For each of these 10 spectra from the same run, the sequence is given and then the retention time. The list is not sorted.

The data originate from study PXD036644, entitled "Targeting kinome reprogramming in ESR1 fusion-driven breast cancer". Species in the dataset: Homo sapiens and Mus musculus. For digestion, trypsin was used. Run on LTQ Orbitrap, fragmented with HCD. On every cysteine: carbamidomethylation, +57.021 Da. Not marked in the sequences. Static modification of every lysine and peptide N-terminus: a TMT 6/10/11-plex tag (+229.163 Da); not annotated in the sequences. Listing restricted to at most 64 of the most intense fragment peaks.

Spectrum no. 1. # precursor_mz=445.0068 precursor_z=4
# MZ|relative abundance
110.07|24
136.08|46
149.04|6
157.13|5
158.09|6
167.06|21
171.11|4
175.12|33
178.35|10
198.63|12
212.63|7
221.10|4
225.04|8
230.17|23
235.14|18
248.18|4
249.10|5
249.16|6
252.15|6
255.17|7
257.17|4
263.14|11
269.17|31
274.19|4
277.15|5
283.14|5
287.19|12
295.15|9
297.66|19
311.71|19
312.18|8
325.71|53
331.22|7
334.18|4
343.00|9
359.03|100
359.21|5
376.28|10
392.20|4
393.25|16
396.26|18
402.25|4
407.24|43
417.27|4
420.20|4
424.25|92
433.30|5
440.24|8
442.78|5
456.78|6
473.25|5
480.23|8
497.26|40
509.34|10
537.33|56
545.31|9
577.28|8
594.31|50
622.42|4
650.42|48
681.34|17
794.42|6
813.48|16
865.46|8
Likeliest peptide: GHLLYVALSPGQHR
Confidence in the match: almost certain
Ion assignments: y_1 = 175.12 | y_2 = 312.18 | y_3 = 440.24 | y_4 = 497.26 | y_5 = 594.31 | y_5 2+ = 297.66 | y_6 = 681.34 | y_7 = 794.42 | y_8 = 865.46 | b_1 = 287.19 | b_2 = 424.25 | b_2 2+ = 212.63 | b_3 = 537.33 | b_3 2+ = 269.17 | b_4 = 650.42 | b_4 2+ = 325.71 | b_5 = 813.48 | b_5 2+ = 407.24 | b_6 2+ = 456.78 | y_1-NH3 = 158.09 | y_2-NH3 = 295.15 | y_4-NH3 = 480.23 | y_5-NH3 = 577.28 | a_2 = 396.26 | a_3 = 509.34 | a_4 = 622.42 | int VA = 171.11 | int YV-CO = 235.14 | int LY-CO = 249.16 | int YV = 263.14 | int LY = 277.15 | int PGQ = 283.14 | int YVA = 334.18 | int PGQH = 420.20 | immonium H = 110.07 | immonium Y = 136.08 | cleaved tag = 230.17
Elution time: 49.0 minutes

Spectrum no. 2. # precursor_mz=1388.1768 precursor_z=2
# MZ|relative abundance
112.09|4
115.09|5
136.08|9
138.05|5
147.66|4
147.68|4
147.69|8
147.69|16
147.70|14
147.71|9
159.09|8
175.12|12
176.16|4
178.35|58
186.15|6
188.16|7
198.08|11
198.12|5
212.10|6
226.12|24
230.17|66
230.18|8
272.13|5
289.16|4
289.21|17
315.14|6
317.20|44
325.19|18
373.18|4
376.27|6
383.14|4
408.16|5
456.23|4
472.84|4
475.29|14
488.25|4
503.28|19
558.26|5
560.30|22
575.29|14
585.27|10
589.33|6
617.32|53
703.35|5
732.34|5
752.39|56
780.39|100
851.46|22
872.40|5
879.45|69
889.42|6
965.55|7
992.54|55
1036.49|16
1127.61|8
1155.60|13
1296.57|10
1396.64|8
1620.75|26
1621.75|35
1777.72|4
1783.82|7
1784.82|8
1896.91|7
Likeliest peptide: SWGGYVLYPQVMEFWQGQTNR
Confidence in the match: almost certain
Ion assignments: y_1 = 175.12 | y_2 = 289.16 | y_5 = 575.29 | y_6 = 703.35 | y_7 = 889.42 | y_8 = 1036.49 | y_10 = 1296.57 | y_13 = 1620.75 | y_14 = 1783.82 | y_15 = 1896.91 | b_1 = 317.20 | b_2 = 503.28 | b_3 = 560.30 | b_4 = 617.32 | b_5 = 780.39 | b_6 = 879.45 | b_7 = 992.54 | b_8 = 1155.60 | y_2-NH3 = 272.13 | y_3-NH3 = 373.18 | y_5-NH3 = 558.26 | y_7-NH3 = 872.40 | a_1 = 289.21 | a_2 = 475.29 | a_4 = 589.33 | a_5 = 752.39 | a_6 = 851.46 | a_8 = 1127.61 | int PQ-CO = 198.12 | int PQ = 226.12 | int WQ = 315.14 | int PQV = 325.19 | int MEF = 408.16 | int PQVM = 456.23 | int YPQV = 488.25 | int PQVME = 585.27 | int PQVMEF = 732.34 | immonium R-NH3 = 112.09 | immonium Y = 136.08 | immonium W = 159.09 | cleaved tag = 230.17 | y_13 iso1 = 1621.75 | y_14 iso1 = 1784.82
Elution time: 100.4 minutes

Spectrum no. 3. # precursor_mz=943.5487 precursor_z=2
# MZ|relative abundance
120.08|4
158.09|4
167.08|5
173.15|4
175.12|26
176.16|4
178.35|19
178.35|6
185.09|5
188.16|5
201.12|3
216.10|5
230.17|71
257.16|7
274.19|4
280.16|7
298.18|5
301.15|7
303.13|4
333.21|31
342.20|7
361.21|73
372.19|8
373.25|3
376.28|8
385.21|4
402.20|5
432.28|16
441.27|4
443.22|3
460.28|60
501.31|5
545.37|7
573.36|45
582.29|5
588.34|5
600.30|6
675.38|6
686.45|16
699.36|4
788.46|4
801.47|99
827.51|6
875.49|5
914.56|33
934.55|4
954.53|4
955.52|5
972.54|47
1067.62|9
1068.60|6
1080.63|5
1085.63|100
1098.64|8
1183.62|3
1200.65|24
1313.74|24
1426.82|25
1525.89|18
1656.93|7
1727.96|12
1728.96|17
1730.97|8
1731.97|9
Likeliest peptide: MVLLDLPSISSQVVR
Confidence in the match: almost certain
Ion assignments: y_1 = 175.12 | y_2 = 274.19 | y_3 = 373.25 | y_4 = 501.31 | y_5 = 588.34 | y_6 = 675.38 | y_7 = 788.46 | y_8 = 875.49 | y_9 = 972.54 | y_10 = 1085.63 | y_11 = 1200.65 | y_12 = 1313.74 | y_13 = 1426.82 | y_14 = 1525.89 | b_1 = 361.21 | b_2 = 460.28 | b_3 = 573.36 | b_4 = 686.45 | b_5 = 801.47 | b_6 = 914.56 | b_8 = 1098.64 | y_1-NH3 = 158.09 | y_2-NH3 = 257.16 | y_9-H2O = 954.53 | y_9-NH3 = 955.52 | y_10-H2O = 1067.62 | y_10-NH3 = 1068.60 | y_11-NH3 = 1183.62 | b_8-H2O = 1080.63 | a_1 = 333.21 | a_2 = 432.28 | a_3 = 545.37 | precursor-H2O 2+ = 934.55 | int PS-H2O = 167.08 | int PS = 185.09 | int SI = 201.12 | int SQ = 216.10 | int LPS-H2O = 280.16 | int LPS = 298.18 | int SSQ = 303.13 | int LLD = 342.20 | int PSIS = 385.21 | int SSQV = 402.20 | int VLLD = 441.27 | int PSISSQ = 600.30 | cleaved tag = 230.17
Elution time: 99.5 minutes

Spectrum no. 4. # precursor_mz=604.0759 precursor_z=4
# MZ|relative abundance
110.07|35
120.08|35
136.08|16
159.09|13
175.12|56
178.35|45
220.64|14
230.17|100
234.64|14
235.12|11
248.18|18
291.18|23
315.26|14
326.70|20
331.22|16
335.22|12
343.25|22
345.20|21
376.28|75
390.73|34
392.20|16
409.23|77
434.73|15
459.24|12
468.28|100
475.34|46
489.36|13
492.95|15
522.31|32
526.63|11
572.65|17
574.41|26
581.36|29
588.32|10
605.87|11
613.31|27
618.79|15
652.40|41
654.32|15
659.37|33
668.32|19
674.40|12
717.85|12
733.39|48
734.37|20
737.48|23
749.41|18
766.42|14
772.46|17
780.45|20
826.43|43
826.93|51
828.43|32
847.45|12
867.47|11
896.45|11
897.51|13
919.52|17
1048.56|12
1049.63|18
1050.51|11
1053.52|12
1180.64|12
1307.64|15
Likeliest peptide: THLAQLQNTEEFLHLPHR
Confidence in the match: almost certain
Ion assignments: y_1 = 175.12 | y_3 = 409.23 | y_4 = 522.31 | y_5 = 659.37 | y_6 = 772.46 | y_7 = 919.52 | y_8 = 1048.56 | b_1 = 331.22 | b_2 = 468.28 | b_2 2+ = 234.64 | b_3 = 581.36 | b_3 2+ = 291.18 | b_4 = 652.40 | b_4 2+ = 326.70 | b_5 = 780.45 | b_5 2+ = 390.73 | y_3-NH3 = 392.20 | immonium H = 110.07 | immonium F = 120.08 | cleaved tag = 230.17
Elution time: 60.1 minutes

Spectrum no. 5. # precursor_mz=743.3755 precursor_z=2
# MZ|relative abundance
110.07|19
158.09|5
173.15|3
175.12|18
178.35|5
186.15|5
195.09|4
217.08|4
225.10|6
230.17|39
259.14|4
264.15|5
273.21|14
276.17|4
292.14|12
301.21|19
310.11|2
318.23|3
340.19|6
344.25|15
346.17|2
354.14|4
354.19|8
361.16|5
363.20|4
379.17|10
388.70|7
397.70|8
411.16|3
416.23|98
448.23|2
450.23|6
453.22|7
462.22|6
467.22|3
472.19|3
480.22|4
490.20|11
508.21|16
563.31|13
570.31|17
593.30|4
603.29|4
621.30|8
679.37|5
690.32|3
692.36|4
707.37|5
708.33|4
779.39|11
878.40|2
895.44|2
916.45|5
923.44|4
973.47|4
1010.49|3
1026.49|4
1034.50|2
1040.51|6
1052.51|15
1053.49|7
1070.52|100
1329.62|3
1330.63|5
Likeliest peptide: ADPGHSEISSTR
Confidence in the match: almost certain
Ion assignments: y_1 = 175.12 | y_2 = 276.17 | y_3 = 363.20 | y_4 = 450.23 | y_5 = 563.31 | y_6 = 692.36 | y_7 = 779.39 | y_8 = 916.45 | y_9 = 973.47 | y_10 = 1070.52 | b_1 = 301.21 | b_2 = 416.23 | b_4 = 570.31 | b_5 = 707.37 | b_6 2+ = 397.70 | b_7 = 923.44 | b_7 2+ = 462.22 | y_1-NH3 = 158.09 | y_2-NH3 = 259.14 | y_3-NH3 = 346.17 | y_10-H2O = 1052.51 | y_10-NH3 = 1053.49 | b_6-H2O 2+ = 388.70 | b_7-H2O 2+ = 453.22 | a_1 = 273.21 | a_5 = 679.37 | a_7 = 895.44 | int GH = 195.09 | int SE = 217.08 | int HS = 225.10 | int PGH = 292.14 | int HSE = 354.14 | int PGHS = 379.17 | int GHSE = 411.16 | int HSEI = 467.22 | int PGHSE = 508.21 | int PGHSEI = 621.30 | immonium H = 110.07 | cleaved tag = 230.17
Elution time: 24.7 minutes

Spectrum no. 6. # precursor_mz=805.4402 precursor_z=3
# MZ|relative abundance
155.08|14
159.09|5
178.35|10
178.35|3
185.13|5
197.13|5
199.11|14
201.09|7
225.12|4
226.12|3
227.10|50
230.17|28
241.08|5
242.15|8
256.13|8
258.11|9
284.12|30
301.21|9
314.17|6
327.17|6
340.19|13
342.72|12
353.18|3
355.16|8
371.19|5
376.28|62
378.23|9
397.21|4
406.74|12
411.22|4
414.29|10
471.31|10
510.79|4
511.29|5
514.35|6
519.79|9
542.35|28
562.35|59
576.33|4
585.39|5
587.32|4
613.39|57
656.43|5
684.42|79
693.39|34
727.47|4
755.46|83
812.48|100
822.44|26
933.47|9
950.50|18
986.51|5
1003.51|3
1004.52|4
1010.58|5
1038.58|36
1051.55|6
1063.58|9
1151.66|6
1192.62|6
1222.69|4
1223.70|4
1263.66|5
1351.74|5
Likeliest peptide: ALGAAAAGPELAELQEMWK
Confidence in the match: almost certain
Ion assignments: y_1 = 376.28 | y_2 = 562.35 | y_3 = 693.39 | y_4 = 822.44 | y_5 = 950.50 | y_6 = 1063.58 | y_7 = 1192.62 | y_8 = 1263.66 | b_1 = 301.21 | b_2 = 414.29 | b_3 = 471.31 | b_4 = 542.35 | b_5 = 613.39 | b_6 = 684.42 | b_7 = 755.46 | b_8 = 812.48 | b_10 = 1038.58 | b_11 = 1151.66 | b_12 = 1222.69 | b_13 = 1351.74 | y_5-NH3 = 933.47 | a_4 = 514.35 | a_5 = 585.39 | a_6 = 656.43 | a_7 = 727.47 | a_10 = 1010.58 | int GP = 155.08 | int LA = 185.13 | int PE-CO = 199.11 | int AE = 201.09 | int AGP = 226.12 | int PE = 227.10 | int LQ = 242.15 | int QE = 258.11 | int GPE = 284.12 | int ELA = 314.17 | int PEL = 340.19 | int ELQ-H2O = 353.18 | int AGPE = 355.16 | int ELQ = 371.19 | int GPEL = 397.21 | int PELA = 411.22 | immonium W = 159.09 | cleaved tag = 230.17 | b_12 iso1 = 1223.70
Elution time: 99.6 minutes

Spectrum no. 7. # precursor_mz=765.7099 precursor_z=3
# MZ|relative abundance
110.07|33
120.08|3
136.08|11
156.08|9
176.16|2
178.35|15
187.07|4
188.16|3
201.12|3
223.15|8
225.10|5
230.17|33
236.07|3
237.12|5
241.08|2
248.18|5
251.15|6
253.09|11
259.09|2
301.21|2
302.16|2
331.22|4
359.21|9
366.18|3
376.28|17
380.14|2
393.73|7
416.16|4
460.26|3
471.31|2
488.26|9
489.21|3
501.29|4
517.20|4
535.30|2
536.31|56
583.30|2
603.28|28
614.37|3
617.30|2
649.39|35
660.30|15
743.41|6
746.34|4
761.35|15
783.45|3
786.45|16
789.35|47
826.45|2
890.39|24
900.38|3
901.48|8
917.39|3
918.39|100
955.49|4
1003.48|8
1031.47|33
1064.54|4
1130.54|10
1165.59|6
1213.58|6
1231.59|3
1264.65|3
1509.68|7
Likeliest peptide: EEDGEEIVTYDHLCK
Confidence in the match: almost certain
Ion assignments: y_1 = 376.28 | y_2 = 536.31 | y_3 = 649.39 | y_4 = 786.45 | y_4 2+ = 393.73 | y_5 = 901.48 | y_6 = 1064.54 | y_7 = 1165.59 | y_7 2+ = 583.30 | y_8 = 1264.65 | b_1 = 359.21 | b_2 = 488.26 | b_3 = 603.28 | b_4 = 660.30 | b_5 = 789.35 | b_6 = 918.39 | b_7 = 1031.47 | b_8 = 1130.54 | b_9 = 1231.59 | b_11 = 1509.68 | b_6-H2O = 900.38 | b_9-H2O = 1213.58 | a_1 = 331.22 | a_2 = 460.26 | a_5 = 761.35 | a_6 = 890.39 | a_7 = 1003.48 | int GE = 187.07 | int VT = 201.12 | int HL-CO = 223.15 | int DH-CO = 225.10 | int EE-H2O = 241.08 | int HL = 251.15 | int DH = 253.09 | int EE = 259.09 | int DHL = 366.18 | int TYD = 380.14 | int YDH = 416.16 | int TYDH = 517.20 | immonium H = 110.07 | immonium Y = 136.08 | cleaved tag = 230.17
Elution time: 54.1 minutes

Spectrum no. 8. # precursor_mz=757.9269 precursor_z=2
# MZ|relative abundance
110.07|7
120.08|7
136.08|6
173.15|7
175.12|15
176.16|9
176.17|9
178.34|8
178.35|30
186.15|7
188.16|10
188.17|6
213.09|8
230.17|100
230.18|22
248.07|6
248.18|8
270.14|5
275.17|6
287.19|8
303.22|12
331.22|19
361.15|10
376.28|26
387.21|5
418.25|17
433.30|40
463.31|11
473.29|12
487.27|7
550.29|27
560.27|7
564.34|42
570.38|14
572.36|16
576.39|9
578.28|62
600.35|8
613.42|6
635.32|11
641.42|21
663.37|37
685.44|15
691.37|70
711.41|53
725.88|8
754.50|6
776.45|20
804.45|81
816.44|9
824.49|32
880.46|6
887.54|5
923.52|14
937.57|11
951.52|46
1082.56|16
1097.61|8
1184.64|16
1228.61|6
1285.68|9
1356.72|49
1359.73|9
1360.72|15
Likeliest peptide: TSCLLFMGK
Confidence in the match: almost certain
Ion assignments: y_1 = 376.28 | y_2 = 433.30 | y_3 = 564.34 | y_4 = 711.41 | y_5 = 824.49 | y_6 = 937.57 | y_7 = 1097.61 | y_8 = 1184.64 | b_1 = 331.22 | b_2 = 418.25 | b_3 = 578.28 | b_4 = 691.37 | b_5 = 804.45 | b_6 = 951.52 | b_7 = 1082.56 | b_3-H2O = 560.27 | a_1 = 303.22 | a_3 = 550.29 | a_4 = 663.37 | a_5 = 776.45 | a_6 = 923.52 | int SC = 248.07 | int SCL = 361.15 | int CLL = 387.21 | immonium F = 120.08 | cleaved tag = 230.17
Elution time: 77.1 minutes

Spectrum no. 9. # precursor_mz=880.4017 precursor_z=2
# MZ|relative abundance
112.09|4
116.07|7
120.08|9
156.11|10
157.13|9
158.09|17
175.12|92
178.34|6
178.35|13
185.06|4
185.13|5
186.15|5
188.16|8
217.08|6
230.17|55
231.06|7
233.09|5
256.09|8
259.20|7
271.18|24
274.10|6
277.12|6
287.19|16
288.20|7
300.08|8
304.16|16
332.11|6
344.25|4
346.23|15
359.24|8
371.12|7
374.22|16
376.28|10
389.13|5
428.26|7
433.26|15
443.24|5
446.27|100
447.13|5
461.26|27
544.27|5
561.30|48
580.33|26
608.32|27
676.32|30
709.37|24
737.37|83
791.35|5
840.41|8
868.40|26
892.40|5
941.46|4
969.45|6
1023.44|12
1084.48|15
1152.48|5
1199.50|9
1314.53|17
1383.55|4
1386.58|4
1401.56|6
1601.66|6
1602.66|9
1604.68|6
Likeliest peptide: GSSFEMTDDDSAIR
Confidence in the match: almost certain
Ion assignments: y_1 = 175.12 | y_2 = 288.20 | y_3 = 359.24 | y_4 = 446.27 | y_5 = 561.30 | y_6 = 676.32 | y_7 = 791.35 | y_8 = 892.40 | y_9 = 1023.44 | y_10 = 1152.48 | y_12 = 1386.58 | b_1 = 287.19 | b_2 = 374.22 | b_3 = 461.26 | b_4 = 608.32 | b_5 = 737.37 | b_6 = 868.40 | b_7 = 969.45 | b_8 = 1084.48 | b_9 = 1199.50 | b_10 = 1314.53 | b_11 = 1401.56 | y_1-NH3 = 158.09 | y_2-NH3 = 271.18 | y_4-H2O = 428.26 | y_5-NH3 = 544.27 | b_3-H2O = 443.24 | b_11-H2O = 1383.55 | a_1 = 259.20 | a_2 = 346.23 | a_3 = 433.26 | a_4 = 580.33 | a_5 = 709.37 | a_6 = 840.41 | a_7 = 941.46 | int AI-CO = 157.13 | int AI = 185.13 | int TD = 217.08 | int DD = 231.06 | int MT = 233.09 | int DSA-H2O = 256.09 | int DSA = 274.10 | int FE = 277.12 | int TDD = 332.11 | int DDSA = 389.13 | int TDDD = 447.13 | immonium R-NH3 = 112.09 | immonium F = 120.08 | cleaved tag = 230.17
Elution time: 47.8 minutes

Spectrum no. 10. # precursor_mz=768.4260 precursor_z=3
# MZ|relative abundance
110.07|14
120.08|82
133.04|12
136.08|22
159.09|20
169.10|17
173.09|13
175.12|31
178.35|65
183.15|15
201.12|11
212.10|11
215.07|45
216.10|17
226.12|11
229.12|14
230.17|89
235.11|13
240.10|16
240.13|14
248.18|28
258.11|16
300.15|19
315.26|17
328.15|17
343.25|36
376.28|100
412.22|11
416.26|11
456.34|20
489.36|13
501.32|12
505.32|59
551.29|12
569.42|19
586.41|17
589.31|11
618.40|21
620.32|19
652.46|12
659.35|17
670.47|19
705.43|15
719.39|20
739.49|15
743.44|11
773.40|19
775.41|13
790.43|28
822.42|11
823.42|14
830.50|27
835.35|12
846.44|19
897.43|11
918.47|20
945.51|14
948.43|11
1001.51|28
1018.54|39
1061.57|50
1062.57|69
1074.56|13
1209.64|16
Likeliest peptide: LLLTCLSQAEVASVWVER
Confidence in the match: almost certain
Ion assignments: y_1 = 175.12 | y_4 = 589.31 | y_6 = 775.41 | y_7 = 846.44 | y_8 = 945.51 | y_9 = 1074.56 | b_1 = 343.25 | b_2 = 456.34 | b_3 = 569.42 | b_4 = 670.47 | b_5 = 830.50 | b_4-H2O = 652.46 | a_1 = 315.26 | immonium C(cam) = 133.04 | immonium W = 159.09 | cleaved tag = 230.17
Probably mixed in: AQESQIDFLNSVIVDLQR/3 at m/z 768.75, with y_3 = 416.26 | y_6 = 743.44 | b_5 = 773.40 | b_7 = 1001.51
Elution time: 100.7 minutes